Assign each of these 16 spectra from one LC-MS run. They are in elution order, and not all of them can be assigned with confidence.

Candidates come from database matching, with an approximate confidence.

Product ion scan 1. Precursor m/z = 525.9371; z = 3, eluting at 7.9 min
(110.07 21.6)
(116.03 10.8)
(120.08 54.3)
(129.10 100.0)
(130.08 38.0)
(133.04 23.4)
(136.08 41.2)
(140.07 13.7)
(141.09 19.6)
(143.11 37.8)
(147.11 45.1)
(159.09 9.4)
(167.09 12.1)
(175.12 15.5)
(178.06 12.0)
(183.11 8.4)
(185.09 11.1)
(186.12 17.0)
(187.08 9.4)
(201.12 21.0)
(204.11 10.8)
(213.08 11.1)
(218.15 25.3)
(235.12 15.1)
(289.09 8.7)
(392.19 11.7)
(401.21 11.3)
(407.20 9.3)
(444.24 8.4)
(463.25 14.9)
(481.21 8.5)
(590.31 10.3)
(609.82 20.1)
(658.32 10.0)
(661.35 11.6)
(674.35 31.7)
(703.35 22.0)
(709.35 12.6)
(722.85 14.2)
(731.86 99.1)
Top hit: LDELRDEGK[Carbamidomethyl]ASSAK (very low) or LDELRDE[Carbamidomethyl]GKASSAK (very low) or LDELRD[Carbamidomethyl]EGKASSAK (very low)
The peaks do not settle the modification site.
Marked peaks, assuming the first: 129.10 -> y1-H2O+, 147.11 -> y1+, 218.15 -> y2+, 401.21 -> int(GK[Carbamidomethyl]AS), 463.25 -> y5+, 609.82 -> y11++, 674.35 -> y12++, 722.85 -> y13-H2O++, 731.86 -> y13++

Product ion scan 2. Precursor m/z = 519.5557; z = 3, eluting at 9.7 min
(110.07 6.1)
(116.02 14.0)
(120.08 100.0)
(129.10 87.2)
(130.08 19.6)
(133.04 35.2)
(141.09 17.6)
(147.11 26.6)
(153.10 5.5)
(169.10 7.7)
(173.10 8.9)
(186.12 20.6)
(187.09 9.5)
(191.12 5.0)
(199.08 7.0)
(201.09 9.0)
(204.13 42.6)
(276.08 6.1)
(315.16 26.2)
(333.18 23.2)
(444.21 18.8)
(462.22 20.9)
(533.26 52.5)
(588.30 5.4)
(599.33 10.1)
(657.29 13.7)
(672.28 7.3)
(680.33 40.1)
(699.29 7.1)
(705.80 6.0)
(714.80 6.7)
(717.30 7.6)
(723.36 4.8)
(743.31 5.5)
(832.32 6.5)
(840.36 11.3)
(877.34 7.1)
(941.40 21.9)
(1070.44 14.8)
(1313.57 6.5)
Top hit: [Carbamidomethyl]-ADDKETC[Carbamidomethyl]FAEEGK (moderate) or AD[Carbamidomethyl]DKETC[Carbamidomethyl]FAEEGK (very low)
The peaks do not settle the modification site.
Marked peaks, assuming the first: 120.08 -> imm. F, 129.10 -> y1-H2O+, 130.08 -> y1-NH3+, 133.04 -> imm. C(cam), 147.11 -> y1+, 186.12 -> y2-H2O+, 204.13 -> y2+, 315.16 -> y3-H2O+, 333.18 -> y3+, 444.21 -> y4-H2O+, 462.22 -> y4+, 533.26 -> y5+, 657.29 -> y11++, 680.33 -> y6+, 699.29 -> b6-H2O+, 705.80 -> y12-H2O++, 714.80 -> y12++, 717.30 -> b6+, 840.36 -> y7+, 877.34 -> b7+, 941.40 -> y8+, 1070.44 -> y9+, 1313.57 -> y11+

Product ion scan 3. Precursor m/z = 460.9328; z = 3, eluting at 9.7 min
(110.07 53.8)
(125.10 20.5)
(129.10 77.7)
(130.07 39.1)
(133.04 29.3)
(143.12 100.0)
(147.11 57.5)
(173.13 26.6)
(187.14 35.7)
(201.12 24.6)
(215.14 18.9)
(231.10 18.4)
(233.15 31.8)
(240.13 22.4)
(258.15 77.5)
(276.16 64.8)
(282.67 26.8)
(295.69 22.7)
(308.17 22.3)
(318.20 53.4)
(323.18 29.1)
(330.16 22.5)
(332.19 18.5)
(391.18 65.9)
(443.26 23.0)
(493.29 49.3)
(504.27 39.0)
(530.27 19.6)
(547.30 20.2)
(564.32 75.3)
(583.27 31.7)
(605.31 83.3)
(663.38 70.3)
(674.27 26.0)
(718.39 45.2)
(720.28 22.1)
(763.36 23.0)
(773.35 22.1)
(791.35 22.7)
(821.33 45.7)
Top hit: AVHK[Carbamidomethyl]AVLTIDEK (low) or [Carbamidomethyl]-AVHKAVLTIDEK (very low) or AVH[Carbamidomethyl]KAVLTIDEK (very low)
The peaks do not settle the modification site.
Marked peaks, assuming the first: 110.07 -> imm. H, 143.12 -> a2+, 147.11 -> y1+, 187.14 -> int(LT-CO), 215.14 -> int(LT), 258.15 -> y2-H2O+, 276.16 -> y2+, 308.17 -> b3+, 323.18 -> int(HK[Carbamidomethyl]), 391.18 -> y3+, 493.29 -> b4+, 504.27 -> y4+, 547.30 -> b5-NH3+, 605.31 -> y5+, 718.39 -> y6+

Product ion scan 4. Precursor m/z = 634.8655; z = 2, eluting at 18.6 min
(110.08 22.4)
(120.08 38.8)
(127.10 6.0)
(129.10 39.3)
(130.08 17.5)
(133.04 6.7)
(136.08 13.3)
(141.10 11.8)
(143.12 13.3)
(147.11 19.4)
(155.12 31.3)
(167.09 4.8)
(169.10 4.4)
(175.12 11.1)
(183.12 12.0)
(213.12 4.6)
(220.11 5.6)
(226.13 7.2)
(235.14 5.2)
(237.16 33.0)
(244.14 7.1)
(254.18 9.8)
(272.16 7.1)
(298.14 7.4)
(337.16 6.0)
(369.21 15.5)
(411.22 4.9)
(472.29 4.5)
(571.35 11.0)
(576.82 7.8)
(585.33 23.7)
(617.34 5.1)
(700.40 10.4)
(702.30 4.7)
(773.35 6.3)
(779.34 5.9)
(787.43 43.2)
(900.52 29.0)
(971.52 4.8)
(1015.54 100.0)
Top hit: [Delta:H(2)C(2)]-VKDISEVVTPR (low)
Marked peaks: 175.12 -> y1+, 237.16 -> b2-NH3+, 254.18 -> b2+, 369.21 -> b3+, 472.29 -> y4+, 571.35 -> y5+, 700.40 -> y6+, 787.43 -> y7+, 900.52 -> y8+, 1015.54 -> y9+

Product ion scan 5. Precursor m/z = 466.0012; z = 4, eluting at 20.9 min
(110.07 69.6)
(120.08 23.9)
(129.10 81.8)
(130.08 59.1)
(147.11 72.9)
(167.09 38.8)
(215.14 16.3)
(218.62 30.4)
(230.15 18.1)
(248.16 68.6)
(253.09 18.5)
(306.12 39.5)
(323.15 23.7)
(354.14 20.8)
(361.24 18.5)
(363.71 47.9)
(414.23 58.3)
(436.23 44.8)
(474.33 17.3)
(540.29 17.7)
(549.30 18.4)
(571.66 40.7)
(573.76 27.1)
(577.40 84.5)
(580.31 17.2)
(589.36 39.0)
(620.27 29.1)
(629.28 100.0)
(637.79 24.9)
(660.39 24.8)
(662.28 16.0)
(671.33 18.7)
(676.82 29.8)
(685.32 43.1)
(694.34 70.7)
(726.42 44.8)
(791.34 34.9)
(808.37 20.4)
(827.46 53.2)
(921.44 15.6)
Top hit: [Carbamidomethyl]-LQHLENELTHDIITK (low) or LQH[Carbamidomethyl]LENELTHDIITK (very low)
The peaks do not settle the modification site.
Marked peaks, assuming the first: 110.07 -> imm. H, 129.10 -> y1-H2O+, 130.08 -> y1-NH3+, 147.11 -> y1+, 215.14 -> int(LT), 218.62 -> b3++, 230.15 -> y2-H2O+, 248.16 -> y2+, 253.09 -> int(HD), 354.14 -> int(THD), 361.24 -> y3+, 363.71 -> y6++, 414.23 -> y7++, 436.23 -> b3+, 474.33 -> y4+, 589.36 -> y5+, 685.32 -> b11-H2O++, 694.34 -> b11++, 726.42 -> y6+, 827.46 -> y7+, 921.44 -> b7+

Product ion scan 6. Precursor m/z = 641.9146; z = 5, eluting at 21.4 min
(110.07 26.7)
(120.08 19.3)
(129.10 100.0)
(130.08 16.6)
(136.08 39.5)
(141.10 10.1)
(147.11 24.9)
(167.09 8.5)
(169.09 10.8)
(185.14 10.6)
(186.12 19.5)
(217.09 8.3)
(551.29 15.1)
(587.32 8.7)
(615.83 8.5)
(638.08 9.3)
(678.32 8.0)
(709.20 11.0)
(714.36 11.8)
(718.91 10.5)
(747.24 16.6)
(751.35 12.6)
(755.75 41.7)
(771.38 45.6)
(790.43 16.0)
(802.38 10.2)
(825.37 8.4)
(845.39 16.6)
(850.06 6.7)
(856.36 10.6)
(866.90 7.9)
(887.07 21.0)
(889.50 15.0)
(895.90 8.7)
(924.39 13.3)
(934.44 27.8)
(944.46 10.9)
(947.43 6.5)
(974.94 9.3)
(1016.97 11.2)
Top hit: GKWERPFEVKDTEEE[Carbamidomethyl]DFHVDQVTTVK (very low) or GKWERPFEVKDTEE[Carbamidomethyl]EDFHVDQVTTVK (very low) or GKWERPFEVKDTEEED[Carbamidomethyl]FHVDQVTTVK (very low) or GKWERPFEVKDTEEEDFH[Carbamidomethyl]VDQVTTVK (very low)
The peaks do not settle the modification site.
Marked peaks, assuming the first: 110.07 -> imm. H, 120.08 -> imm. F, 129.10 -> y1-H2O+, 147.11 -> y1+, 186.12 -> b2+, 587.32 -> y10++, 790.43 -> y7+, 802.38 -> y13++, 866.90 -> y14++, 887.07 -> b21+++, 889.50 -> y8+, 974.94 -> y16++, 1016.97 -> b16++

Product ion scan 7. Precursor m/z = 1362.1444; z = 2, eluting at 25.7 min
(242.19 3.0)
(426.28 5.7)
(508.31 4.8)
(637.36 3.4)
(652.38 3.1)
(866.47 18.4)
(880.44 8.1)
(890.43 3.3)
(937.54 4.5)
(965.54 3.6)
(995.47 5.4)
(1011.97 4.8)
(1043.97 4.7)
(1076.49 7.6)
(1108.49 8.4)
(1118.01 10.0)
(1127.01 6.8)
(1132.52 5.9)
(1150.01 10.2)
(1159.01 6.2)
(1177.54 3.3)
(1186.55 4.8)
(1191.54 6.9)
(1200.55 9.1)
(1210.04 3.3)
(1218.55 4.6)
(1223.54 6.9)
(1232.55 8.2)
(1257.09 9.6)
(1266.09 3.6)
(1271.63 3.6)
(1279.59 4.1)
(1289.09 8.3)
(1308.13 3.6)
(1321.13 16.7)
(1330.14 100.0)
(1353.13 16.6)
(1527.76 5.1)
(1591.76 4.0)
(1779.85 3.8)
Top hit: [Carbamidomethyl]-LVRPEVDVM[Oxidation]C[Carbamidomethyl]TAFHDNEETFLK (low)
Marked peaks: 242.19 -> a2+, 426.28 -> b3+, 508.31 -> y4+, 637.36 -> y5+, 652.38 -> b5+, 866.47 -> b7+, 880.44 -> y7+, 937.54 -> a8+, 965.54 -> b8+, 995.47 -> y8+, 1043.97 -> b17++, 1108.49 -> b18++, 1132.52 -> y9+, 1150.01 -> b19-H2O++, 1159.01 -> b19++, 1218.55 -> y20-H2O++, 1223.54 -> b20-H2O++, 1232.55 -> b20++, 1279.59 -> y10+, 1289.09 -> b21++, 1330.14 -> p-CH4SO++, 1353.13 -> p-H2O++, 1527.76 -> b13-CH4SO+, 1591.76 -> b13+, 1779.85 -> b15-CH4SO+

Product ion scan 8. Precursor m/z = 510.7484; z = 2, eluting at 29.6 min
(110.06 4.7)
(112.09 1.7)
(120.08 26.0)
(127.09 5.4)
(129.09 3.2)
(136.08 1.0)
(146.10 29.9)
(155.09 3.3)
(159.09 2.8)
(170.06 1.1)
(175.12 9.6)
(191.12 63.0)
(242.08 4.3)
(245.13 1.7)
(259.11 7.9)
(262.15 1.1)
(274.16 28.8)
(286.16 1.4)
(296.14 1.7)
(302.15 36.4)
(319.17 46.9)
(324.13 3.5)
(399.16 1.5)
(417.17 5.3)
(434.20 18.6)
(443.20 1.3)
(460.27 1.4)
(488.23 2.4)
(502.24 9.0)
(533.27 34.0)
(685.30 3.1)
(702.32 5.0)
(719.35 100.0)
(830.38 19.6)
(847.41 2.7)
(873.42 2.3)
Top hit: [Delta:H(2)C(2)]-FQWVDGSR (high)
Marked peaks: 112.09 -> imm. R-NH3, 120.08 -> imm. F, 146.10 -> a1+, 159.09 -> imm. W, 175.12 -> y1+, 245.13 -> y2-NH3+, 262.15 -> y2+, 274.16 -> a2+, 286.16 -> int(WV), 302.15 -> b2+, 319.17 -> y3+, 417.17 -> y4-NH3+, 434.20 -> y4+, 488.23 -> b3+, 502.24 -> p-NH3++, 533.27 -> y5+, 685.30 -> b5-NH3+, 702.32 -> b5+, 719.35 -> y6+, 830.38 -> y7-NH3+, 847.41 -> y7+

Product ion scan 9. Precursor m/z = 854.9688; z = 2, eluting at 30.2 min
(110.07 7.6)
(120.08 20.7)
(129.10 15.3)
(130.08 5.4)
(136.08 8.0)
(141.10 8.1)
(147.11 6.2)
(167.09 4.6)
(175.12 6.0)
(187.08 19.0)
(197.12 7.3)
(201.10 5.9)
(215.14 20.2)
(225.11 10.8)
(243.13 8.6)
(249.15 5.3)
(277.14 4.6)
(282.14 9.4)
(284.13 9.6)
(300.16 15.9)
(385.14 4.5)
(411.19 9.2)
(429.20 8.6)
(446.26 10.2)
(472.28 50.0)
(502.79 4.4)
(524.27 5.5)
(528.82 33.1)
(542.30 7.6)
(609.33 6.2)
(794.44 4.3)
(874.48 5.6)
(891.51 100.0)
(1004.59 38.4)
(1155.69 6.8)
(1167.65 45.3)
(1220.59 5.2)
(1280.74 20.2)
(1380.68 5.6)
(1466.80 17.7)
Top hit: EIGELYLPK[Carbamidomethyl]FSISR (moderate)
Marked peaks: 120.08 -> imm. F, 136.08 -> imm. Y, 175.12 -> y1+, 215.14 -> a2+, 243.13 -> b2+, 300.16 -> b3+, 411.19 -> b4-H2O+, 429.20 -> b4+, 446.26 -> y7++, 502.79 -> y8++, 524.27 -> b5-H2O+, 609.33 -> y5+, 874.48 -> y7-NH3+, 891.51 -> y7+, 1004.59 -> y8+, 1167.65 -> y9+, 1280.74 -> y10+, 1466.80 -> y12+

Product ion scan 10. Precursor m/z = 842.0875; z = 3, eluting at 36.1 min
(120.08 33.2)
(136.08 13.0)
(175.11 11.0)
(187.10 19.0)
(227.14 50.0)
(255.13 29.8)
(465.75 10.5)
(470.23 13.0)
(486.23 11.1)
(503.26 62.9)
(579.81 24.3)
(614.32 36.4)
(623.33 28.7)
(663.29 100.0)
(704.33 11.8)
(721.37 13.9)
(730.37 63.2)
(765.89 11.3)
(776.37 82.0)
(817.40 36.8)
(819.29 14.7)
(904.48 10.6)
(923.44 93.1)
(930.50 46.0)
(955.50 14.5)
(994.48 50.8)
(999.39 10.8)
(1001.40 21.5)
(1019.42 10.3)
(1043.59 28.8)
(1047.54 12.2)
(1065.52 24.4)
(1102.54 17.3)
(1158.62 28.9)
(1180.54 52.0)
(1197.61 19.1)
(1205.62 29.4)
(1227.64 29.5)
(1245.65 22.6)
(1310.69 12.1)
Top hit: [Delta:H(2)C(2)]-EVGTPHGIILDSVDAAFIC[Carbamidomethyl]PGSSR (very low)
Marked peaks: 120.08 -> imm. F, 227.14 -> a2+, 255.13 -> b2+, 486.23 -> y5-NH3+, 503.26 -> y5+, 579.81 -> b11++, 614.32 -> b12-H2O++, 623.33 -> b12++, 663.29 -> y6+, 721.37 -> b14-H2O++, 730.37 -> b14++, 765.89 -> b15++, 776.37 -> y7+, 923.44 -> y8+, 930.50 -> b9+, 994.48 -> y9+, 1043.59 -> b10+, 1065.52 -> y10+, 1158.62 -> b11+, 1180.54 -> y11+, 1227.64 -> b12-H2O+, 1245.65 -> b12+

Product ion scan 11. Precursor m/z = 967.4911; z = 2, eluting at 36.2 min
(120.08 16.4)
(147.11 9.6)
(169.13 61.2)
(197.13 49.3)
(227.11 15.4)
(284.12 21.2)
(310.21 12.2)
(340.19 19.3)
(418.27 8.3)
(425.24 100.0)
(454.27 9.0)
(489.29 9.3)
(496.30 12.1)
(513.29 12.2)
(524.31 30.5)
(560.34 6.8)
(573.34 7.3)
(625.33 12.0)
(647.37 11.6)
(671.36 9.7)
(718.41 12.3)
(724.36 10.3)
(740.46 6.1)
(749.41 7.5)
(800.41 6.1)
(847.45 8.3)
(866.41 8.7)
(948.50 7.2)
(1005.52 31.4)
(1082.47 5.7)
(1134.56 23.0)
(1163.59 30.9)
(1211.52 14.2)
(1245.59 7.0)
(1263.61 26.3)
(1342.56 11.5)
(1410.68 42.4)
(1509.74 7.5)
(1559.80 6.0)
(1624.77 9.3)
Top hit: [Delta:H(2)C(2)]-AVLDVFEEGTEASAATAVK (high)
Marked peaks: 120.08 -> imm. F, 147.11 -> y1+, 169.13 -> a2+, 197.13 -> b2+, 310.21 -> b3+, 418.27 -> y4+, 425.24 -> b4+, 524.31 -> b5+, 560.34 -> y6+, 647.37 -> y7+, 718.41 -> y8+, 847.45 -> y9+, 948.50 -> y10+, 1005.52 -> y11+, 1134.56 -> y12+, 1245.59 -> y13-H2O+, 1263.61 -> y13+, 1410.68 -> y14+, 1509.74 -> y15+, 1624.77 -> y16+

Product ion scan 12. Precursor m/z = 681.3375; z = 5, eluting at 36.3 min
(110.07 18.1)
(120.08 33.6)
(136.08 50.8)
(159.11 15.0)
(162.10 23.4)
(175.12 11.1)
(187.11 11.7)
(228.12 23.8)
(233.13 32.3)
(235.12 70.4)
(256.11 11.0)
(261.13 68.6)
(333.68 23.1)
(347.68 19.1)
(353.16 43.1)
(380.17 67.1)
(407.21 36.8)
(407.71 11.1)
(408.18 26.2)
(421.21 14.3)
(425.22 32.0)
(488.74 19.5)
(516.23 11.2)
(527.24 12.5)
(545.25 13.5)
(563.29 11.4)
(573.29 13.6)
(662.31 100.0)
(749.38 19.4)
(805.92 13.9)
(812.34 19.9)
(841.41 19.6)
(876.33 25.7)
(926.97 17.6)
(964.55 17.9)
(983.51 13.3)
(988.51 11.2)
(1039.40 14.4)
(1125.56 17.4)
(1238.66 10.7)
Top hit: RM[Oxidation]PC[Carbamidomethyl]AEDYLSVVLNQLC[Carbamidomethyl]VLHEK[Carbamidomethyl]TPVSDR (very low) or RM[Oxidation]PC[Carbamidomethyl]AEDYLSVVLNQLC[Carbamidomethyl]VLHE[Carbamidomethyl]KTPVSDR (very low)
The peaks do not settle the modification site.
Marked peaks, assuming the first: 110.07 -> imm. H, 136.08 -> imm. Y, 175.12 -> y1+, 563.29 -> y9++, 749.38 -> y12++, 805.92 -> y13++, 876.33 -> b7+, 926.97 -> y15++, 983.51 -> y16++, 988.51 -> y8+, 1039.40 -> b8+, 1125.56 -> y9+, 1238.66 -> y10+

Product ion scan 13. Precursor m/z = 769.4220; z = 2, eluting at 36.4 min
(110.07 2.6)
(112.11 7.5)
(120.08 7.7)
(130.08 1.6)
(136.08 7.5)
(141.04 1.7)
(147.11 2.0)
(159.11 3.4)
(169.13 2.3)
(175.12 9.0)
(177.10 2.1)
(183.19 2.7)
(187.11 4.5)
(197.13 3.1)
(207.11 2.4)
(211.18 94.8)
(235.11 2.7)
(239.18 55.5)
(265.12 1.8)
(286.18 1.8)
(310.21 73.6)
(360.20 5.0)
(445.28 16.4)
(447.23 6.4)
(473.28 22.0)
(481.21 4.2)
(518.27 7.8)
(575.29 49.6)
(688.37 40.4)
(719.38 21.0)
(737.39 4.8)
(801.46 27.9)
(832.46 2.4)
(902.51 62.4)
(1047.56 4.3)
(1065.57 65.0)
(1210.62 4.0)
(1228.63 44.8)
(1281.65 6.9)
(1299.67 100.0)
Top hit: [Delta:H(2)C(2)]-LVAYYTLIGASGQR (high)
Marked peaks: 136.08 -> imm. Y, 175.12 -> y1+, 207.11 -> int(AY-CO), 211.18 -> a2+, 235.11 -> int(AY), 239.18 -> b2+, 265.12 -> int(YT), 310.21 -> b3+, 360.20 -> y3+, 445.28 -> a4+, 473.28 -> b4+, 518.27 -> y5+, 575.29 -> y6+, 688.37 -> y7+, 719.38 -> b6-H2O+, 737.39 -> b6+, 801.46 -> y8+, 832.46 -> b7-H2O+, 902.51 -> y9+, 1047.56 -> y10-H2O+, 1065.57 -> y10+, 1210.62 -> y11-H2O+, 1228.63 -> y11+, 1281.65 -> y12-H2O+, 1299.67 -> y12+

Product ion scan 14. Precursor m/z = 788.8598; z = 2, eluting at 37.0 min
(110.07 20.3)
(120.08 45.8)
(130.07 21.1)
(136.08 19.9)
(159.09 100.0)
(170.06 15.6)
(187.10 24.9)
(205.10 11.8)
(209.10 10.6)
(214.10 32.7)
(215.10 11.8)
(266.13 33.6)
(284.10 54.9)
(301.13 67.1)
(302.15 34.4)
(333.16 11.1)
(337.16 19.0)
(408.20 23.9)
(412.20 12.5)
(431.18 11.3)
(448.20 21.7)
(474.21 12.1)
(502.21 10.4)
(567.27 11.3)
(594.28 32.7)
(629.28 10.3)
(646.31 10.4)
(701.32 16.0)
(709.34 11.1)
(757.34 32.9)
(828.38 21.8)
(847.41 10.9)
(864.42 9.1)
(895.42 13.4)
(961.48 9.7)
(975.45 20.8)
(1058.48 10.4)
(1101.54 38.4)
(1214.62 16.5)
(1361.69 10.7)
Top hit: WNFAYWAAHQPW (very high)
Marked peaks: 110.07 -> imm. H, 120.08 -> imm. F, 136.08 -> imm. Y, 159.09 -> imm. W, 205.10 -> y1+, 209.10 -> int(AH), 266.13 -> int(HQ), 284.10 -> b2-NH3+, 301.13 -> b2+, 333.16 -> int(NFA), 337.16 -> int(AHQ), 408.20 -> int(AAHQ), 412.20 -> y3-H2O+, 448.20 -> b3+, 502.21 -> b4-NH3+, 567.27 -> y4+, 629.28 -> b10-H2O++, 709.34 -> y6+, 895.42 -> y7+, 1058.48 -> y8+

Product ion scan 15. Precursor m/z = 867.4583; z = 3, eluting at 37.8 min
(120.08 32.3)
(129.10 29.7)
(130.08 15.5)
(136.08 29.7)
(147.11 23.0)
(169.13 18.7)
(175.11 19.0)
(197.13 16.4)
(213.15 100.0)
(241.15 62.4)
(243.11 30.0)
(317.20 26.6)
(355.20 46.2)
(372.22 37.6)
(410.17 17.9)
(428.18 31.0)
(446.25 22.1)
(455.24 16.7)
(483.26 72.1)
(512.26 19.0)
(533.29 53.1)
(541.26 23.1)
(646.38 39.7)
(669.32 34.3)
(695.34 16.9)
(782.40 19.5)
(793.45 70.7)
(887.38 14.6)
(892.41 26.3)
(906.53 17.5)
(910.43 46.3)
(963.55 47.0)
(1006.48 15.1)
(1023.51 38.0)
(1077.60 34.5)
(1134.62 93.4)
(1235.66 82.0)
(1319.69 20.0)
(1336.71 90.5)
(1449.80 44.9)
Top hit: [Delta:H(2)C(2)]-TLNQPDSQLQLTTGNGLFLSEGLK (moderate)
Marked peaks: 120.08 -> imm. F, 147.11 -> y1+, 241.15 -> b2+, 355.20 -> b3+, 483.26 -> b4+, 533.29 -> y5+, 541.26 -> int(PDSQL), 646.38 -> y6+, 669.32 -> int(PDSQLQ), 695.34 -> b6+, 793.45 -> y7+, 892.41 -> b8-H2O+, 906.53 -> y8+, 910.43 -> b8+, 963.55 -> y9+, 1006.48 -> b9-NH3+, 1023.51 -> b9+, 1077.60 -> y10+, 1134.62 -> y11+, 1235.66 -> y12+, 1319.69 -> y13-NH3+, 1336.71 -> y13+, 1449.80 -> y14+

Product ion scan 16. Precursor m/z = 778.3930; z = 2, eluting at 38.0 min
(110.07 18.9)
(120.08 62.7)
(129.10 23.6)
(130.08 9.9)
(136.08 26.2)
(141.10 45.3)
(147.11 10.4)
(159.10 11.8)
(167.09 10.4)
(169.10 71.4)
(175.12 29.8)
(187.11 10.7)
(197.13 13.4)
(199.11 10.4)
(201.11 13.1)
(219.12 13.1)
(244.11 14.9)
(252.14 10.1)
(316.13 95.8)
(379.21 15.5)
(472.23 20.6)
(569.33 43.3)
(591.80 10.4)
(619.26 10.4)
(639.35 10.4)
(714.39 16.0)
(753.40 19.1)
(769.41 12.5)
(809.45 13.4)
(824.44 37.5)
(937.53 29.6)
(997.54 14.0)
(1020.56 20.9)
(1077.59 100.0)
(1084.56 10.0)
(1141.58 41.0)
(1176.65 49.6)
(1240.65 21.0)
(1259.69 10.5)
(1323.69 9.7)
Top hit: [Acetyl]-AAMVGM[Oxidation]LANFLGFR (moderate)
Marked peaks: 120.08 -> imm. F, 175.12 -> y1+, 316.13 -> b3+, 379.21 -> y3+, 619.26 -> b6+, 753.40 -> y6+, 824.44 -> y7+, 937.53 -> y8+, 1020.56 -> y9-CH4SO+, 1077.59 -> y10-CH4SO+, 1084.56 -> y9+, 1141.58 -> y10+, 1176.65 -> y11-CH4SO+, 1240.65 -> y11+

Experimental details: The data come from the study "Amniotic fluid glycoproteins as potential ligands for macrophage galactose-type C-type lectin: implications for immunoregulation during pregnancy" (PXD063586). Sample species: Homo sapiens. Experimental condition: material: amniotic fluid. The proteins had been digested by trypsin. Analysis was carried out on Orbitrap Exploris 480.